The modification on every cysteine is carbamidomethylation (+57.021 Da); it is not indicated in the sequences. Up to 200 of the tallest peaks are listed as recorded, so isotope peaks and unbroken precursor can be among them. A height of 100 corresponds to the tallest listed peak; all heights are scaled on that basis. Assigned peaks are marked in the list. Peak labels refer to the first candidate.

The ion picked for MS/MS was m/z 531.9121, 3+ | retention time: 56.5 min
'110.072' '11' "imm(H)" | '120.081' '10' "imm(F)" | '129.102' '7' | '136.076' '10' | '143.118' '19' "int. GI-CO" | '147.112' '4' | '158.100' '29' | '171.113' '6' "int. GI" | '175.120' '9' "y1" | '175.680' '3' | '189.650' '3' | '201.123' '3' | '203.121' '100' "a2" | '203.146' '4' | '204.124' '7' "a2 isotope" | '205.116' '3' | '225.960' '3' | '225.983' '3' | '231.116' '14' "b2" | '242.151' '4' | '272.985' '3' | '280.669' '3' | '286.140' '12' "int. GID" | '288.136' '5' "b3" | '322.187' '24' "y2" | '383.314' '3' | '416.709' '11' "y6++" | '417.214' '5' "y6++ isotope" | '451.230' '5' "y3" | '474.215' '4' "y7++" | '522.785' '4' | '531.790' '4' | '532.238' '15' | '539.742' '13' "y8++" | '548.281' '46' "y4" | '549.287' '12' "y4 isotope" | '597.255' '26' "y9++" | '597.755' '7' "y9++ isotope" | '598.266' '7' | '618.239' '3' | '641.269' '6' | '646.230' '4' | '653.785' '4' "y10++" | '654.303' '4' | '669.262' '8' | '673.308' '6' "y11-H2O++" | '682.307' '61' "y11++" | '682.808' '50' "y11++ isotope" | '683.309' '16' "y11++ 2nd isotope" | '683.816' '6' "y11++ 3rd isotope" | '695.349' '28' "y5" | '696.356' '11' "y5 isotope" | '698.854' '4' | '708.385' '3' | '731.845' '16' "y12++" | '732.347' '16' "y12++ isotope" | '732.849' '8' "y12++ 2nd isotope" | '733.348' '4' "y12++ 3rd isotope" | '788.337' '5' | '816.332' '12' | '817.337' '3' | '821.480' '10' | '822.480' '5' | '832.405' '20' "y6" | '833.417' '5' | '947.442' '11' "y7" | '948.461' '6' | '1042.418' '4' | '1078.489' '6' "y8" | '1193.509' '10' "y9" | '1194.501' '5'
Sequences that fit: {"MVGIDMDHFPEFR": 0.99}
Modifications: none | Calculated mass: 1592.7116 Da | Mass error: +1.8 ppm | Share of listed intensity explained: 75% | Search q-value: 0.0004 | Specificity: one end was not made by the enzyme | Order taken from the database: none

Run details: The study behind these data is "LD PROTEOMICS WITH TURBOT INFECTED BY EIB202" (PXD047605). The analysed material came from Scophthalmus maximus. Experimental condition: material: liver lipid droplets; time: 48 hours post-injection; treatment: PBS injection (control). Digestion was done with trypsin. Instrument: Q Exactive HF (fragmentation by HCD).